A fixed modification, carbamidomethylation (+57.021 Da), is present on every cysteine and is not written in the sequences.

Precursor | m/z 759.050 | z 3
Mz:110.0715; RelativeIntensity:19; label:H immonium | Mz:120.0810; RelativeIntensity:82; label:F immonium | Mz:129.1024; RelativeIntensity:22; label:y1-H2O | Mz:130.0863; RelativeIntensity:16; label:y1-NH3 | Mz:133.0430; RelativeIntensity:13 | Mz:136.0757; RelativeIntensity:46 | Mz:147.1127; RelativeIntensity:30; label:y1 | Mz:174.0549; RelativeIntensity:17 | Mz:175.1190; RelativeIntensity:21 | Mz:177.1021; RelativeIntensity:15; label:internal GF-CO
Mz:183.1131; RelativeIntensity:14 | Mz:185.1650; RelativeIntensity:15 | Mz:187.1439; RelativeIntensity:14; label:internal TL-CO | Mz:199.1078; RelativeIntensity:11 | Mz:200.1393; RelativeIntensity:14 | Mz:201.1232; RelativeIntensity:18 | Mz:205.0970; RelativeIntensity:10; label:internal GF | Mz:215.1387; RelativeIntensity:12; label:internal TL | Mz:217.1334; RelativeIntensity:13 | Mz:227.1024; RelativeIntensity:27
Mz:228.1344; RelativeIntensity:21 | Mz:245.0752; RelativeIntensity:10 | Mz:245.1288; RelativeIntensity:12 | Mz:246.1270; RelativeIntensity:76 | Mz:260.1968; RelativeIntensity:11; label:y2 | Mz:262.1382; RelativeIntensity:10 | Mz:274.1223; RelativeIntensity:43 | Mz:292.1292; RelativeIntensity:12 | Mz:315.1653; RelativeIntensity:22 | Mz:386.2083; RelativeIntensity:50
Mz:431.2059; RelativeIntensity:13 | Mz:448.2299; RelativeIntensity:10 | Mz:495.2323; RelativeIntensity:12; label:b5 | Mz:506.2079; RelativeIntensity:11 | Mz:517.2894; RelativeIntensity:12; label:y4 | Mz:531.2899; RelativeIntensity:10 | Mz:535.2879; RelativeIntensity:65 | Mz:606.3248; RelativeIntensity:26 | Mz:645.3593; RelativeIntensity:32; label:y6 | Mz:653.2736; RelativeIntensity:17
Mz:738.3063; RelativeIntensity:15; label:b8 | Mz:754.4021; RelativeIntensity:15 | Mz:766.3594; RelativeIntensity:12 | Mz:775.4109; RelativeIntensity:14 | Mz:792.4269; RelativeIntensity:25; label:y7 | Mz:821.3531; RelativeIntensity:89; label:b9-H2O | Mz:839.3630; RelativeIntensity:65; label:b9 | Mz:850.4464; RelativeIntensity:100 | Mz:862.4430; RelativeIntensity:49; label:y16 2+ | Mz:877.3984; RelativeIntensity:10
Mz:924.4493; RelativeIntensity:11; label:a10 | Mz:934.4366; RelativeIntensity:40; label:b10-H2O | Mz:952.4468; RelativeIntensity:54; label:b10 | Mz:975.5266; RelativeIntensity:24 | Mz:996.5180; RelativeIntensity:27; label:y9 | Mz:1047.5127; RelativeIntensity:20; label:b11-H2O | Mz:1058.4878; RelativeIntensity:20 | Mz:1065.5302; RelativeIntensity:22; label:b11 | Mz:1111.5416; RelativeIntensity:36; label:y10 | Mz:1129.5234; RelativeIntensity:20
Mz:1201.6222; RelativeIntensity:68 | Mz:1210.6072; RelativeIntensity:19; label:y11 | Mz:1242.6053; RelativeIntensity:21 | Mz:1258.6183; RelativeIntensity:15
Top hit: HAQGTGGETLLVDGFFGAQELK
Chance of being right: 99%
Chemical formula: C101H155N27O33
Theoretical neutral mass: 2274.1281 Da
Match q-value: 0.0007
Observed mass: 2274.128 Da

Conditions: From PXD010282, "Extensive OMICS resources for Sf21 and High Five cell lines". Organisms in this study: Spodoptera frugiperda and Trichoplusia ni. The enzyme used for digestion was trypsin. Note that fragments of known charge are reported as if singly charged.